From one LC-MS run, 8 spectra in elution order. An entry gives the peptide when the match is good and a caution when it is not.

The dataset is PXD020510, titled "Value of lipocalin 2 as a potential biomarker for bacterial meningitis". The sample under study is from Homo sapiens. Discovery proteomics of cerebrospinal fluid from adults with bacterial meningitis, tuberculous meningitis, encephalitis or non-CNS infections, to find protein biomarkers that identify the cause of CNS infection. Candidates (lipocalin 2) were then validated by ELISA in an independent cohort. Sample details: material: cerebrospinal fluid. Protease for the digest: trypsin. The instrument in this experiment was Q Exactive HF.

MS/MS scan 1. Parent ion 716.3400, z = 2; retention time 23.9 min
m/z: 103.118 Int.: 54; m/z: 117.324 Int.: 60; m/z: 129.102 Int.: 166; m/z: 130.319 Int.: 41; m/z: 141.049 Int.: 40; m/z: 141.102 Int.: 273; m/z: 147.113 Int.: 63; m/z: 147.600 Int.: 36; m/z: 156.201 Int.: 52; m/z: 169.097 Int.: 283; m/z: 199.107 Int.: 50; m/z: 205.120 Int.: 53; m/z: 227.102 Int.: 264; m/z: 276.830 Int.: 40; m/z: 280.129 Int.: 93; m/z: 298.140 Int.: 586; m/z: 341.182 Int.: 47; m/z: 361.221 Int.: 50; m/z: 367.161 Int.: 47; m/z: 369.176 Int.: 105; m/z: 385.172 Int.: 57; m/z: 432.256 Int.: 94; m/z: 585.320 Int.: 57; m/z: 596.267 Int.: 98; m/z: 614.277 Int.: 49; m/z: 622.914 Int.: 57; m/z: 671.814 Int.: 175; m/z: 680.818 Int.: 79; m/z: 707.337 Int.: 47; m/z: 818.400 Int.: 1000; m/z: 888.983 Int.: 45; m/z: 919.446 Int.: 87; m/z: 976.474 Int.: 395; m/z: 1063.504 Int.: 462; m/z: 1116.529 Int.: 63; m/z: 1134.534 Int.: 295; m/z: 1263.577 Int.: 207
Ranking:
* APEASGTPSSDAVSR [high, 99%]
Chemical formula: C57H94N18O25 | Explained intensity: 86% | Bond coverage: 9 of 14 | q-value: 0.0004 | Residues whose order the peaks leave open: P8-D11, V13-R15
Ion assignments: 361.221: y3+ | 432.256: y4+ | 818.400: y8+ | 919.446: y9+ | 976.474: y10+ | 1063.504: y11+ | 1134.534: y12+ | 1263.577: y13+ | 680.818: y14++ | 169.097: b2+ | 298.140: b3+ | 369.176: b4+ | 614.277: b7+ | 1116.529: y12-H2O+ | 671.814: y14-H2O++ | 280.129: b3-H2O+ | 596.267: b7-H2O+ | 141.102: a2+ | 341.182: a4+ | 707.337: p-H2O++ | 199.107: internal TP | 227.102: internal PE | 385.172: internal PEAS

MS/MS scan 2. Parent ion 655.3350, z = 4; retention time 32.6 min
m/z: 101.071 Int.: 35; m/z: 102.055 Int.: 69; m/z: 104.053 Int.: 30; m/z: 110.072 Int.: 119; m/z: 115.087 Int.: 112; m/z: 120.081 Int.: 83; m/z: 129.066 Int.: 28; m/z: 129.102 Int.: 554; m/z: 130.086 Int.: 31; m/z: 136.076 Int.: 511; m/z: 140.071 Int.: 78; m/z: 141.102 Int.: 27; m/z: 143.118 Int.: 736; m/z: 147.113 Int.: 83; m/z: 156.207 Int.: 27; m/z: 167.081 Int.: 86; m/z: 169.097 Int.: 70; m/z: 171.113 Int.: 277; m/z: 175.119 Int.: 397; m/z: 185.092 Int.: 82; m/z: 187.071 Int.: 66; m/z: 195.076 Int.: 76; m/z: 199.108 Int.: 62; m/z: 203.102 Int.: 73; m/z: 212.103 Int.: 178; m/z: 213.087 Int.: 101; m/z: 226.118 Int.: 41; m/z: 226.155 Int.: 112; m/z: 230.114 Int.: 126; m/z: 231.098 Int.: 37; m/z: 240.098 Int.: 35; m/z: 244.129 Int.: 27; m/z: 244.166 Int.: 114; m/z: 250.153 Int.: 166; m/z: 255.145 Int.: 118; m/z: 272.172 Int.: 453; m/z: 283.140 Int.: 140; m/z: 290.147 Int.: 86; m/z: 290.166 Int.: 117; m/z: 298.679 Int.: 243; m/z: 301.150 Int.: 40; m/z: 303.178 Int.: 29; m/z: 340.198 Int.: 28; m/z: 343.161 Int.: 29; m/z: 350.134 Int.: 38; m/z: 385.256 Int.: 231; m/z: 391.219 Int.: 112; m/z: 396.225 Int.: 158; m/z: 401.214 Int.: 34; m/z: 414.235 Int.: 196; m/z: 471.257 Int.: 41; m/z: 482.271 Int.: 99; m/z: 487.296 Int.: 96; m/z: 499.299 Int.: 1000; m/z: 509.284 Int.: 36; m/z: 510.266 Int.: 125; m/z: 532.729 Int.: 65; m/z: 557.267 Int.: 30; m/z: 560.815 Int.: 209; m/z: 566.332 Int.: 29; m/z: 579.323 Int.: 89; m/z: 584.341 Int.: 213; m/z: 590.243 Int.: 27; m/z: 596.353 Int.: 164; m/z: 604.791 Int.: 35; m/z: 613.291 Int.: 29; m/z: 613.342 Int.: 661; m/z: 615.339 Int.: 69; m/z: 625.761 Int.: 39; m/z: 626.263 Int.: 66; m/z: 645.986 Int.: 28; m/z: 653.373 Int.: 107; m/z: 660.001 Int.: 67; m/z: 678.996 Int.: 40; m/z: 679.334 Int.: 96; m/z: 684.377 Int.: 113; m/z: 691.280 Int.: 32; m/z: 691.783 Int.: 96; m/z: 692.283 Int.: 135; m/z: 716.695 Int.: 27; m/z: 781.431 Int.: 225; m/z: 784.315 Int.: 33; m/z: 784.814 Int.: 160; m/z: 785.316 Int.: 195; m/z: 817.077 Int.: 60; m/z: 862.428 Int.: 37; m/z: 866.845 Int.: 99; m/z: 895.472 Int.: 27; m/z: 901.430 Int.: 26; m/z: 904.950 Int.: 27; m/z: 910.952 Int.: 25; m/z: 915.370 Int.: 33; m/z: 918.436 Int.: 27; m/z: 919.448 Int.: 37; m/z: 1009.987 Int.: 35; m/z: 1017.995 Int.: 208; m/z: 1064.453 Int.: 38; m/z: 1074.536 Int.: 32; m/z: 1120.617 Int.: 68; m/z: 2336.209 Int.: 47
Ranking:
* GLKDGTILC[+305.0682]TLMNKLQPGSVPK [very low, 30%]
* other [medium, 70%]
Ion assignments: 147.113: y1+ | 244.166: y2+ | 487.296: y5+ | 584.341: y6+ | 910.952: y14++ | 1074.536: y17++ | 716.695: y17+++ | 171.113: b2+ | 414.235: b4+ | 471.257: b5+ | 1017.995: b16++ | 678.996: b16+++ | 129.102: y1-H2O+ | 130.086: y1-NH3+ | 226.155: y2-H2O+ | 566.332: y6-H2O+ | 141.102: b3-H2O++ | 396.225: b4-H2O+ | 199.108: b4-NH3++ | 781.431: b8-NH3+ | 391.219: b8-NH3++ | 143.118: a2+ | 226.118: internal GSV-H2O | 244.129: internal GSV | 283.140: internal QPG | 301.150: internal KDG | 101.071: Imm-Q | 104.053: Imm-M

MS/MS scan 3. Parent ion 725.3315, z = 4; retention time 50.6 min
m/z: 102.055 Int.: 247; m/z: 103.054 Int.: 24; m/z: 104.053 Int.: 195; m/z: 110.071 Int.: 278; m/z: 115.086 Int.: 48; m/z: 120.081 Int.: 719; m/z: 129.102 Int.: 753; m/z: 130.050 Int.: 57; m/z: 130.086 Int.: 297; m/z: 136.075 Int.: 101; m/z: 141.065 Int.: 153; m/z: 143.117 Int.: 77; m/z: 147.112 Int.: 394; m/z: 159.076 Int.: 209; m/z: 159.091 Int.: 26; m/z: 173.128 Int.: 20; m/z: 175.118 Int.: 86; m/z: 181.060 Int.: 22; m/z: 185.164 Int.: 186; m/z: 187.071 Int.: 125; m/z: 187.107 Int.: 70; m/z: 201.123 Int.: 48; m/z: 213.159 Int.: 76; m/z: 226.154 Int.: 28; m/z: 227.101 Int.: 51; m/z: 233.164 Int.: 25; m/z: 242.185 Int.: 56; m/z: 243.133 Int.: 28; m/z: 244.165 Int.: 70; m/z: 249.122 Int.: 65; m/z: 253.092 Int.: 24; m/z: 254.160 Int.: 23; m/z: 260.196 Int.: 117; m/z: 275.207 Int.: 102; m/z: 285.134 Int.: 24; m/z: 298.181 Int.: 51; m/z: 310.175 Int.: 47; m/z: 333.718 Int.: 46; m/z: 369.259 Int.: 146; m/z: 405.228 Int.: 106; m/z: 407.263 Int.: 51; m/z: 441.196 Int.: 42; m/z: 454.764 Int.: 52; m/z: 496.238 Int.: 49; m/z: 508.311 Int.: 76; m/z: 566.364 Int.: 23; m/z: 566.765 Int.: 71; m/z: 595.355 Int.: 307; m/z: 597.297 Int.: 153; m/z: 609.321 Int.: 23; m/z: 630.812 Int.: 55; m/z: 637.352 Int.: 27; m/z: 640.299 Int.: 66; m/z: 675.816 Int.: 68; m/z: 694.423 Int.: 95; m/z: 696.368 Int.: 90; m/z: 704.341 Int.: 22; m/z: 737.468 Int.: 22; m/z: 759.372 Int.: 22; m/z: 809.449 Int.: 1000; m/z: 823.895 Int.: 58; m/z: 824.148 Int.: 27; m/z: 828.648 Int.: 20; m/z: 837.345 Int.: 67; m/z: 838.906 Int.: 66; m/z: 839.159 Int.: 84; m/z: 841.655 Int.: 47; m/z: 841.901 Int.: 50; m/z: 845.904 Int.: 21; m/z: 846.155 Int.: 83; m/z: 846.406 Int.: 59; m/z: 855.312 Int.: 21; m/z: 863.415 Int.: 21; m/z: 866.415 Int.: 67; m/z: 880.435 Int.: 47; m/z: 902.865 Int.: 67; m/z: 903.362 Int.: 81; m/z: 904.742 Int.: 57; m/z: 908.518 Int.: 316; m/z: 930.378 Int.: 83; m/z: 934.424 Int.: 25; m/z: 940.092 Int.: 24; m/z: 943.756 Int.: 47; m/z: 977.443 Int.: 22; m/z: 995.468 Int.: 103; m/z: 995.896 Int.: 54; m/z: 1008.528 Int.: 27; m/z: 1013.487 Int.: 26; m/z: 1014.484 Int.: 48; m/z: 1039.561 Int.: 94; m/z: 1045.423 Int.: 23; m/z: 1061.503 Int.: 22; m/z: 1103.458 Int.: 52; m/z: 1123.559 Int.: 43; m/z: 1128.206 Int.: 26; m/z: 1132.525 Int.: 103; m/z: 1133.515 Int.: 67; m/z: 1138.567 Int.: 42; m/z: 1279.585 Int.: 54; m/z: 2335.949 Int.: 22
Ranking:
* LVRPEVDVMC[+305.0682]TAFHDNEETFLK [low, 40%]
* other [low, 60%]
Ion assignments: 147.112: y1+ | 260.196: y2+ | 407.263: y3+ | 508.311: y4+ | 637.352: y5+ | 880.435: y7+ | 995.468: y8+ | 1132.525: y9+ | 566.765: y9++ | 1279.585: y10+ | 640.299: y10++ | 675.816: y11++ | 930.378: y13++ | 995.896: y14++ | 1045.423: y15++ | 213.159: b2+ | 369.259: b3+ | 595.355: b5+ | 298.181: b5++ | 694.423: b6+ | 809.449: b7+ | 405.228: b7++ | 908.518: b8+ | 454.764: b8++ | 1039.561: b9+ | 129.102: y1-H2O+ | 130.086: y1-NH3+ | 242.185: y2-H2O+ | 310.175: y5-H2O++ | 863.415: y7-NH3+ | 185.164: a2+ | 227.101: internal PE | 249.122: internal TF | 253.092: internal HD | 254.160: internal RP | 285.134: internal FH | 441.196: internal PEVD | 102.055: Imm-E | 104.053: Imm-M | 110.071: Imm-H | 120.081: Imm-F

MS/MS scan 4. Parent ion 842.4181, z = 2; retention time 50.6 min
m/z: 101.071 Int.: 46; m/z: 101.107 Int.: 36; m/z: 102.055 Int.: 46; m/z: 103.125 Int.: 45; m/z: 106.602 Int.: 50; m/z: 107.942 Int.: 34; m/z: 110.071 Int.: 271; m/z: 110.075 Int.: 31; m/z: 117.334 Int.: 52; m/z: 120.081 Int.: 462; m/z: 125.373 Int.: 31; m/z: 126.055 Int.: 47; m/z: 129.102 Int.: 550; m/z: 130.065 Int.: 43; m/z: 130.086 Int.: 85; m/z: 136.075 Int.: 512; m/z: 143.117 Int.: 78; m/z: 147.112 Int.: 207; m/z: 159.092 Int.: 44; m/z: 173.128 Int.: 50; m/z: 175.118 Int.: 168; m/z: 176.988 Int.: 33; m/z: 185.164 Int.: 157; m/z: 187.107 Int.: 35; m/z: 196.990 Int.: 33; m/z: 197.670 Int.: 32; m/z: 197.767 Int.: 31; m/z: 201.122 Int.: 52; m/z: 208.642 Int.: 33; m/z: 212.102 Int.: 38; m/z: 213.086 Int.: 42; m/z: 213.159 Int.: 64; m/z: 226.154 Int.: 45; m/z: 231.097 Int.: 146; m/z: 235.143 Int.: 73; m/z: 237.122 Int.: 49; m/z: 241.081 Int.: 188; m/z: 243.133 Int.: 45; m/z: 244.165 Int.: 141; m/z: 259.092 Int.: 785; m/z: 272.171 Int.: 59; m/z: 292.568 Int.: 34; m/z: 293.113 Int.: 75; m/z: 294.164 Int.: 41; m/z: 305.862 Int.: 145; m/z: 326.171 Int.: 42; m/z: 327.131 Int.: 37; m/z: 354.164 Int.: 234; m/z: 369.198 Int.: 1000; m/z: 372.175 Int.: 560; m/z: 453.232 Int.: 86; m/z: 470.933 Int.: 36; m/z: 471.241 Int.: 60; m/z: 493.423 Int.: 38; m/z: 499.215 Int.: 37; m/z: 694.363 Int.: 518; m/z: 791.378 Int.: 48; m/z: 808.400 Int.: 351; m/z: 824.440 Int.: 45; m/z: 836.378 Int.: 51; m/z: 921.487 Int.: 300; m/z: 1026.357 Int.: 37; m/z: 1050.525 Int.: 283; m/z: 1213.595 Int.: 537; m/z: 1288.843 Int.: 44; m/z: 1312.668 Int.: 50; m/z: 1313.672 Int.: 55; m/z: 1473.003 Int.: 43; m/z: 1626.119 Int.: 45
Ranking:
* EELVYELNPLDHRG [high, 99%]
Chemical formula: C74H114N20O25 | Explained intensity: 66% | Bond coverage: 8 of 13 | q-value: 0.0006 | Residues whose order the peaks leave open: P9-D11, H12-G14
Ion assignments: 369.198: y3+ | 694.363: y6+ | 808.400: y7+ | 921.487: y8+ | 1050.525: y9+ | 1213.595: y10+ | 1312.668: y11+ | 259.092: b2+ | 372.175: b3+ | 471.241: b4+ | 791.378: y7-NH3+ | 241.081: b2-H2O+ | 354.164: b3-H2O+ | 453.232: b4-H2O+ | 102.055: a1+ | 231.097: a2+ | 185.164: internal LV-CO | 212.102: internal NP | 213.159: internal LV | 243.133: internal EL | 293.113: internal YE | 294.164: internal HR | 326.171: internal PLD | 110.071: Imm-H | 136.075: Imm-Y | 1313.672: y11+ isotope

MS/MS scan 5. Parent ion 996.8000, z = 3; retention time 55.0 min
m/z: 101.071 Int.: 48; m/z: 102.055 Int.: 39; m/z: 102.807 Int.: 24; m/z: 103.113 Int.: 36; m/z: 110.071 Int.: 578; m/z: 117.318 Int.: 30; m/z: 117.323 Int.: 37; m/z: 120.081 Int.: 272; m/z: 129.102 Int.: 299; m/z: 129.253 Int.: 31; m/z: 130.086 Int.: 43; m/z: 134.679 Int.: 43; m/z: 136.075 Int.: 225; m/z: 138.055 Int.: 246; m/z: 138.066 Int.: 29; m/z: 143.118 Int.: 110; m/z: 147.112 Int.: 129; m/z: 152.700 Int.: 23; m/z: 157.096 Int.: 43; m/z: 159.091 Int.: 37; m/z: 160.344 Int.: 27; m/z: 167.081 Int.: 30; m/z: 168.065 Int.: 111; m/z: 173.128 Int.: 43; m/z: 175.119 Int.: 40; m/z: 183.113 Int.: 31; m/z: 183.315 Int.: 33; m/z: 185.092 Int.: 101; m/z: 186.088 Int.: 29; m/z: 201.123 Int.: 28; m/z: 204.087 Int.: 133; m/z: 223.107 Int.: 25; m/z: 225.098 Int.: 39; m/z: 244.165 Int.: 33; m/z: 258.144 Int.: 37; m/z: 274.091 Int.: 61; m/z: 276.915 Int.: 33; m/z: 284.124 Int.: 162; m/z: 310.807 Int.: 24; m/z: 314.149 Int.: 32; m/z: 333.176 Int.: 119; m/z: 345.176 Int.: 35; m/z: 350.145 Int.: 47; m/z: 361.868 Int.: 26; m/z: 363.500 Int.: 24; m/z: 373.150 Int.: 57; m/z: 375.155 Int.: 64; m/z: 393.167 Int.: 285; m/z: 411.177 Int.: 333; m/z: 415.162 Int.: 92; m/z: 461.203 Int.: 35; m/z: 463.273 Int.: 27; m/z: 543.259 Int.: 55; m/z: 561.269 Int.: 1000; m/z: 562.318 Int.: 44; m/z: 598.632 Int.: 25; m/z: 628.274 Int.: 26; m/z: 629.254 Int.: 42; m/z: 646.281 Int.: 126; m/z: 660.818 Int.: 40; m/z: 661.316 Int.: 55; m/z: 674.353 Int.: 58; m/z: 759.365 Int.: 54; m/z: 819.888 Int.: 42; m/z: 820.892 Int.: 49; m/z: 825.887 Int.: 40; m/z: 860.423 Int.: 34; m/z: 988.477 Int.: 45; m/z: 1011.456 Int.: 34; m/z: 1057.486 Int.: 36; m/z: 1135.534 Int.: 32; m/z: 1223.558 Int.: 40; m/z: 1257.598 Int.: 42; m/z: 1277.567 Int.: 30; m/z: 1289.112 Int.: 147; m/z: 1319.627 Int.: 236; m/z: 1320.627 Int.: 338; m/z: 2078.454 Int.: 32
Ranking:
* WSHPPSCIKTDCLSLPSFENAIPMGEK via the M+1 peak [medium, 65%]
* WSHPPSCIKTDCLSLPSFEN[+0.9840]AIPMGEK [very low, 10%]
* other [very low, 25%]
The extra dalton could be deamidation or an isotope peak.
Ion assignments (top candidate): 147.112: y1+ | 333.176: y3+ | 561.269: y5+ | 674.353: y6+ | 988.477: y9+ | 1135.534: y10+ | 1319.627: y12+ | 1289.112: y24++ | 411.177: b3+ | 129.102: y1-H2O+ | 130.086: y1-NH3+ | 258.144: y2-H2O+ | 543.259: y5-H2O+ | 393.167: b3-H2O+ | 825.887: b15-H2O++ | 157.096: internal PS-CO | 167.081: internal PS-H2O | 173.128: internal LS-CO | 183.113: internal LS-H2O | 185.092: internal PS | 186.088: internal NA | 201.123: internal LS | 225.098: internal SH | 345.176: internal KTD | 415.162: internal PMGE | 461.203: internal PSFE | 646.281: internal PSFENA | 102.055: Imm-E | 110.071: Imm-H | 120.081: Imm-F | 159.091: Imm-W | 1320.627: y12+ isotope

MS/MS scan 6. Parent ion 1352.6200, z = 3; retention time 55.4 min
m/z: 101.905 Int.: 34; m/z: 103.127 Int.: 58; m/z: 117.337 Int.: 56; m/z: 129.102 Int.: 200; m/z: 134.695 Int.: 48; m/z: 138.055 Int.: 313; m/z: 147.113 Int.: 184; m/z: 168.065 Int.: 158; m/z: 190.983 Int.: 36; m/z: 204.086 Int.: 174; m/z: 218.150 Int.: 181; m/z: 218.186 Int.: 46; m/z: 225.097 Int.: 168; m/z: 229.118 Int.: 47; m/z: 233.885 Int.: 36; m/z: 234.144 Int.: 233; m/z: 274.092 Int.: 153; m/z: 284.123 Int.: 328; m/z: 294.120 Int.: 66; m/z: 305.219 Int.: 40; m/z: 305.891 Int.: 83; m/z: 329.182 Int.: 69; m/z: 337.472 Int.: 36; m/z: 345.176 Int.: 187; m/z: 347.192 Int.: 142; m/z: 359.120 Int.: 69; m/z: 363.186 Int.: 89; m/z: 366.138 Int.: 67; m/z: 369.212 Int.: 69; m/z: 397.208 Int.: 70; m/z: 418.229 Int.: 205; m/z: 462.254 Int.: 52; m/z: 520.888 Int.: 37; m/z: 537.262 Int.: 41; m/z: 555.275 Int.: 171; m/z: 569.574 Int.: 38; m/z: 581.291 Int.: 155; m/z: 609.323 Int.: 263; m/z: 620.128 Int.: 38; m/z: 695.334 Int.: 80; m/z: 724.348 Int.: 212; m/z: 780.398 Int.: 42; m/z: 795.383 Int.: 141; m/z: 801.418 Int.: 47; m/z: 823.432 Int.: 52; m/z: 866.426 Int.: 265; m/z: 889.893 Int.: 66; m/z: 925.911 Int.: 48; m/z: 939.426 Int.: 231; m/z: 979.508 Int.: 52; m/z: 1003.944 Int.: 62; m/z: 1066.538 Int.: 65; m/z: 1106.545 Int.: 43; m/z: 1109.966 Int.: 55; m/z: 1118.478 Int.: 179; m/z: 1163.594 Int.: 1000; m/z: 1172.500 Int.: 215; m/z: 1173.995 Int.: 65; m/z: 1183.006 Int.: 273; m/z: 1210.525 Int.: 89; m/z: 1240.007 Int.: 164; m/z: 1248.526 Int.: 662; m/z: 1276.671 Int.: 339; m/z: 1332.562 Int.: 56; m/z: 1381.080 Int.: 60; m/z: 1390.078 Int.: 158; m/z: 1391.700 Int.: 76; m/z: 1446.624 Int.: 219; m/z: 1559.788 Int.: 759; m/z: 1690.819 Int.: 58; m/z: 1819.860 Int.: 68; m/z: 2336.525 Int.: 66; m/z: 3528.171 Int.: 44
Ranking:
* SHCIAEVENDEM[+15.9949]PADLPSLAADFVESKDVCKNYAEAK via the M+1 peak [low, 50%]
* SHCIAEVEN[+0.9840]DEM[+15.9949]PADLPSLAADFVESKDVCKNYAEAK [very low, 5%]
* other [low, 45%]
The extra dalton could be deamidation or an isotope peak.
Ion assignments (top candidate): 147.113: y1+ | 218.150: y2+ | 347.192: y3+ | 418.229: y4+ | 581.291: y5+ | 695.334: y6+ | 823.432: y7+ | 225.097: b2+ | 129.102: y1-H2O+ | 329.182: y3-H2O+

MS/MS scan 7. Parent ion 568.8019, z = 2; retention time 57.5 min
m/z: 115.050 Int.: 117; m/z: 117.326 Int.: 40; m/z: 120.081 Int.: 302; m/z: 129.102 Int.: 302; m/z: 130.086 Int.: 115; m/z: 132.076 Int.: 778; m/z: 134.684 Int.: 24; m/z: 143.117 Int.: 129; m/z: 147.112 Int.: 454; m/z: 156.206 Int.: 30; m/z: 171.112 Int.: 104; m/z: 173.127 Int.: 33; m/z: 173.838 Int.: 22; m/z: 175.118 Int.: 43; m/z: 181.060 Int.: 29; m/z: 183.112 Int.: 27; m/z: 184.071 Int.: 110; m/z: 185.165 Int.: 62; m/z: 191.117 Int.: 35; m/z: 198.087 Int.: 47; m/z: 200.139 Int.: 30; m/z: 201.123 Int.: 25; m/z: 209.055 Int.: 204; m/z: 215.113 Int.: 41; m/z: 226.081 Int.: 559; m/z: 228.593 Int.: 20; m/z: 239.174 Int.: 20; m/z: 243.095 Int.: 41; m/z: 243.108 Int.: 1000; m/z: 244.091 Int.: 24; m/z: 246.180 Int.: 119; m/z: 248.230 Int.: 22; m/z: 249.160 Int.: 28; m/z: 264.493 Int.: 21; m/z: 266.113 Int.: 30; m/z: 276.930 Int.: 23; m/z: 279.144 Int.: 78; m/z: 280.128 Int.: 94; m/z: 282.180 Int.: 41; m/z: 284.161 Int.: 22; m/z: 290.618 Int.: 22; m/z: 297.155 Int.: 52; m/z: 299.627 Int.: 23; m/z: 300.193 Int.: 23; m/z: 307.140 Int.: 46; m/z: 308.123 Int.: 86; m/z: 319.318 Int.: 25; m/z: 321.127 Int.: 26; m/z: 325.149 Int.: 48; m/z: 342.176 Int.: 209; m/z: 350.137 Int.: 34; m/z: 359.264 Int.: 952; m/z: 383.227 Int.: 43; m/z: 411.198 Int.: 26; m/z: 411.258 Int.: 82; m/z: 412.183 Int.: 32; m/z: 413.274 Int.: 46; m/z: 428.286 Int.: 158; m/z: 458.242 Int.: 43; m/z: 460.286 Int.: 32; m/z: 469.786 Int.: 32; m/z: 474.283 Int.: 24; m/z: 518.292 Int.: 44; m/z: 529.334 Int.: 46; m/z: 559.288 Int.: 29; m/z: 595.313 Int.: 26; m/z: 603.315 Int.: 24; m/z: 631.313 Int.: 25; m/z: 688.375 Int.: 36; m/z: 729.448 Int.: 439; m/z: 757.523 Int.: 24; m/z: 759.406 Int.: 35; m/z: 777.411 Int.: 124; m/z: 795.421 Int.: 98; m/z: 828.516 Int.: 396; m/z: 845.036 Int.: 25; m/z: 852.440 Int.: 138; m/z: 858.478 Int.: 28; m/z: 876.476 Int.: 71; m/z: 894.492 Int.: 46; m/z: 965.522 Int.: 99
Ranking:
* NQVSLTC[+31.9898]LVK [low, 40%]
* other [low, 60%]
Ion assignments: 147.112: y1+ | 246.180: y2+ | 359.264: y3+ | 595.313: y5+ | 795.421: y7+ | 894.492: y8+ | 243.108: b2+ | 342.176: b3+ | 129.102: y1-H2O+ | 130.086: y1-NH3+ | 777.411: y7-H2O+ | 876.476: y8-H2O+ | 226.081: b2-NH3+ | 325.149: b3-NH3+ | 411.198: b4-H2O+ | 412.183: b4-NH3+ | 215.113: a2+ | 173.127: internal SL-CO | 183.112: internal SL-H2O | 201.123: internal SL | 282.180: internal VSL-H2O | 300.193: internal VSL | 350.137: internal LTC[+31.9898]

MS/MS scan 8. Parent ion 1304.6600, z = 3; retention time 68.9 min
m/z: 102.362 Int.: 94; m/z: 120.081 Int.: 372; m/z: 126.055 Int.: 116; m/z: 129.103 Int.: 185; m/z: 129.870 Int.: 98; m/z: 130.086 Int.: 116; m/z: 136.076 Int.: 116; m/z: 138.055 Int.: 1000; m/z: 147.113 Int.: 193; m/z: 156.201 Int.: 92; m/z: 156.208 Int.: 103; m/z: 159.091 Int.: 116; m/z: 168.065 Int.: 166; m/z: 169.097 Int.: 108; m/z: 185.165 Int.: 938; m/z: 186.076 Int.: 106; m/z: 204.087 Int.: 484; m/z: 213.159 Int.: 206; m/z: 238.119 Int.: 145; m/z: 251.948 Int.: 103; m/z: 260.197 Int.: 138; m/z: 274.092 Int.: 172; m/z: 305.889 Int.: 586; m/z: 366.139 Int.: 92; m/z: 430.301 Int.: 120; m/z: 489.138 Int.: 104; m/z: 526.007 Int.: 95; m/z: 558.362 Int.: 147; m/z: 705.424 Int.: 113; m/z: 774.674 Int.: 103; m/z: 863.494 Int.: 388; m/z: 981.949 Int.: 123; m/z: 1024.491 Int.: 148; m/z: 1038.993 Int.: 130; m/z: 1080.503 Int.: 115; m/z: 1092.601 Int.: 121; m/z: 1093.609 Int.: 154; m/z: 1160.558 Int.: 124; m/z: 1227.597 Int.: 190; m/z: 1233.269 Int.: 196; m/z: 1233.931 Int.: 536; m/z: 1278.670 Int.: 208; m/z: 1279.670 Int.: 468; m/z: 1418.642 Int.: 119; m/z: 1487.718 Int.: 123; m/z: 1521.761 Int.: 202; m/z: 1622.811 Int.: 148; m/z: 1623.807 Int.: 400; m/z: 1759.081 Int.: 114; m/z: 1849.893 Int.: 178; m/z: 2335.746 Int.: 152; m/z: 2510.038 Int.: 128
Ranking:
* VIPACLPSPNYVVADRTECFITGWGETQGTFGAGLLK via the M+1 peak [fairly high, 90%]
Ion assignments: 147.113: y1+ | 260.197: y2+ | 430.301: y4+ | 558.362: y6+ | 705.424: y7+ | 863.494: y9+ | 1092.601: y11+ | 1278.670: y13+ | 1521.761: y15+ | 1622.811: y16+ | 1849.893: y35++ | 213.159: b2+ | 129.103: y1-H2O+ | 130.086: y1-NH3+ | 185.165: a2+ | 120.081: Imm-F | 136.076: Imm-Y | 159.091: Imm-W | 1093.609: y11+ isotope | 1279.670: y13+ isotope | 1623.807: y16+ isotope